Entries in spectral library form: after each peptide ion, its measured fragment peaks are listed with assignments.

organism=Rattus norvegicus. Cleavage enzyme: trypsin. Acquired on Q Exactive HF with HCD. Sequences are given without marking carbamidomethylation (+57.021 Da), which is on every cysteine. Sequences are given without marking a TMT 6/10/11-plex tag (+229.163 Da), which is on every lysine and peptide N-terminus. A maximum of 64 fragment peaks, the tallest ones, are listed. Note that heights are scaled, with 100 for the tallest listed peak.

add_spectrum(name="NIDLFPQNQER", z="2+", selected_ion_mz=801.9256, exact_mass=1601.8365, peak_mz=[101.0714,110.0715,120.0813,136.0758,173.1495,175.1194,216.0978,217.6671,230.1706,248.1810,344.2137,364.2007,376.2761,399.7511,429.3041,430.2909,457.2996,469.2681,489.3608,546.3824,572.3253,590.4103,594.3371,594.8369,619.2969,631.3696,685.4111,743.3964,754.3458,771.3754,775.4580,777.4278,792.9286,793.4185,798.4949,803.7523,804.4766,805.4910,823.4606,832.4789,851.4173,862.5178,903.5223,918.4426,919.5610,920.5459,926.5458,927.5519,990.5955,1016.9059,1017.2326,1017.5717,1017.8943,1018.9110,1031.5309,1125.5675,1138.5317,1146.5542,1259.6499,1373.6732,1429.7428,1444.7277,1445.7266,1446.7266], RelativeIntensity=[17,23,26,14,8,51,8,19,100,32,40,17,72,8,12,8,19,7,18,8,98,15,9,13,13,8,74,9,15,43,28,8,15,39,22,8,10,12,8,58,12,10,12,18,27,10,10,12,18,9,17,21,17,7,53,7,9,23,12,12,8,10,31,37], annotation=["Imm-Q","","Imm-F","","","y1","","","intact tag","","b1","","","","a2","","b2","","","","b3","","","","","","b4","","y6-NH3","y6","","","precursor-H2O^2","precursor-NH3^2","","","","","","b5","","","","y7","","","","","","","","","","","y8","","","y9","y10","","","","",""])
Conf.: 0.99

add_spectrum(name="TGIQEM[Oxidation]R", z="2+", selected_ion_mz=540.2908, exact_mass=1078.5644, peak_mz=[100.0873,101.0715,110.0717,112.0873,158.0926,175.1191,217.3898,217.4164,230.1706,241.1296,248.1809,258.1564,303.2221,322.1543,331.2173,376.2746,388.2390,465.2705,472.2808,473.3308,486.2800,494.7757,499.2829,501.3248,507.7889,508.2909,509.7834,531.2958,532.7790,629.3866,633.3594,685.3630,730.4340,758.4261,786.4106,841.4553,857.4463,858.4531,862.4411,902.4839,922.4410,923.4420], RelativeIntensity=[2,1,3,2,2,9,3,3,4,2,2,14,1,4,1,1,1,3,1,3,1,1,2,4,4,100,1,2,2,4,1,2,3,11,1,1,2,6,1,1,2,2], annotation=["","Imm-Q","","Imm-R-NH3","y1-NH3","y1","","","intact tag","","","y2-CH4SO","a1","y2","b1","","b2","","","a3","","","","b3","","precursor-CH4SO^2","","","","b4","","y6-CH4SO","a5","b5","","","","","","","",""])
Conf.: 0.99

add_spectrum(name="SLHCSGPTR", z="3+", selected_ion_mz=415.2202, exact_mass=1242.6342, peak_mz=[107.0495,110.0718,110.0806,112.0869,115.0869,117.7527,120.7171,133.0432,136.0755,156.0769,158.0921,173.0694,173.1490,175.1190,175.1569,176.1593,217.4380,230.1706,248.1798,270.1781,284.1765,289.2064,292.6877,304.2901,313.1186,315.1602,317.2029,326.9666,329.2292,334.2316,339.2317,341.1172,344.9764,350.1928,356.1932,362.2030,367.2297,373.2191,376.2783,383.2178,402.2318,402.2903,407.6891,409.7373,429.2909,430.2383,430.2909,463.2075,468.2645,494.2434,517.2722,539.3510,562.2810,567.3462,568.3567,602.2538,617.2809,656.2783,657.3019,659.2919,673.2975,674.2923,677.3043,762.3309], RelativeIntensity=[3,100,4,9,3,3,2,20,10,8,7,4,3,38,3,5,32,28,4,6,8,3,6,6,8,25,23,4,3,3,5,4,35,6,3,4,27,8,5,4,3,12,3,3,4,7,45,8,9,6,28,6,15,16,4,6,3,3,5,5,13,24,39,5], annotation=["","Imm-H","","Imm-R-NH3","","","","Imm-C(cam)","","","y1-NH3","","","y1","","","","intact tag","","","b3^2","a1","","","","","b1","","","","","","","","y3-NH3","","","y3","","","","a2","y7^2","","","y4","b2","","","","y5","a3","","b3","","","","","","y6-H2O","","","y6",""])
Conf.: 0.99